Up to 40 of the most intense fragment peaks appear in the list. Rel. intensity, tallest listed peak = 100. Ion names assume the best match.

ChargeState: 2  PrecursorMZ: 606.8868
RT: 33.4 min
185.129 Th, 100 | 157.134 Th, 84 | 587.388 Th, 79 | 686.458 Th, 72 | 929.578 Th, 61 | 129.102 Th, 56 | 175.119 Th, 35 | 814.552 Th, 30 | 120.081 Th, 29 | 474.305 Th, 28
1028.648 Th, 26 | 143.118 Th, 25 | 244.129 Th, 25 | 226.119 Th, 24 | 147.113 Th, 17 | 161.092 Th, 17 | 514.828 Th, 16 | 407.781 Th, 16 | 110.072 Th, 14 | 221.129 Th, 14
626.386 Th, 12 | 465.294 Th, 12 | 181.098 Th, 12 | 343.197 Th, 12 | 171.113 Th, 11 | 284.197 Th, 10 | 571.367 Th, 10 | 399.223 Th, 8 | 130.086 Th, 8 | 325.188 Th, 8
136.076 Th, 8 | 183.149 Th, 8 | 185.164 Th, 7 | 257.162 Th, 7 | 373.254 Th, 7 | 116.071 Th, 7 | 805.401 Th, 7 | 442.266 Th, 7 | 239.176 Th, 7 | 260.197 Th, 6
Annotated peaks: 175.119 y1 +R, 373.254 y3 +VV, 474.305 y4 +T, 587.388 y5 +I, 686.458 y6 +V, 814.552 y7 +K, 407.781 y7²⁺, 929.578 y8 +D, 465.294 y8²⁺, 1028.648 y9 +V, 514.828 y9²⁺, 571.367 y10²⁺ +L, 185.129 b2 +AL, 284.197 b3 +V, 399.223 b4 +D, 626.386 b6 +KV, 257.162 y2-NH3, 157.134 a2, 244.129 internal-DK, 343.197 internal-VDK, 442.266 internal-VDKV
Putative peptide: ALVDKVITVVR (99%)
Calculated monoisotopic mass: 1211.7602 Da; Precursor mass error: -0.9 ppm; Intensity explained: 70%; Backbone bonds with an ion: 9 of 10; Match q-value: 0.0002; From protein: Complement component C9 (c9, A0A1S3LT49); Protein positions: 419-429; Species: Salmo salar; Neutral mass: 1211.759 Da; Order not shown by the fragments: none

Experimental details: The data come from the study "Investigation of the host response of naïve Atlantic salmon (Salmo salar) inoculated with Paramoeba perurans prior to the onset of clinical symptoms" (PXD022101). The material is from Salmo salar. Conditions of this sample: material: blood serum. Protease used: trypsin. Setup: Q Exactive, HCD.